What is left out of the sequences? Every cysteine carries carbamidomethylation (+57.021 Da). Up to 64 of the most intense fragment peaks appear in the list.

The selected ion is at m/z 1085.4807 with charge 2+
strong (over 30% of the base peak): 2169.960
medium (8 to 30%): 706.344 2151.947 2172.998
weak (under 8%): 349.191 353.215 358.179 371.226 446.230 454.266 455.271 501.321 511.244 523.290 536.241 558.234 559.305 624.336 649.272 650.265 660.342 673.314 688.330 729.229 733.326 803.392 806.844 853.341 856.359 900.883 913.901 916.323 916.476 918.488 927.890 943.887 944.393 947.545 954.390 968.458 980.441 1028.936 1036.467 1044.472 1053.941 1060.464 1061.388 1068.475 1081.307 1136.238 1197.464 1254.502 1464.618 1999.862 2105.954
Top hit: AVLSTSM[Oxidation]PLGNETGM[Oxidation]TDEER
Confidence in the match: very strong
Mods: oxidation on M7 and oxidation on M15; Chemical formula: C86H144N24O37S2; Mass error: -4.5 ppm; Share of listed intensity explained: 67%; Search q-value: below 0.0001; Observed mass: 2168.947 Da
Peak labels: 353.215 = b4-H2O; 358.179 = internal M[Oxidation]PL; 371.226 = b4; 454.266 = b5-H2O; 559.305 = b6; 649.272 = y5; 688.330 = b7-H2O; 706.344 = b7; 803.392 = b8; 853.341 = y7; 916.476 = b9; 943.887 = y17(2+); 944.393 = y17(2+)+i; 954.390 = y8; 1197.464 = y10; 1254.502 = y11; 1464.618 = y13; 1999.862 = y18; 2169.960 = precursor

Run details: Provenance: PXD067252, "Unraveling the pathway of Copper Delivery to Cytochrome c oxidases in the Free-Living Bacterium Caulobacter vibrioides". The biological source of the sample is Caulobacter vibrioides NA1000. Recorded for this sample: strain: NA1000; material: whole cells. The proteins were cleaved with trypsin. Recorded on timsTOF Pro.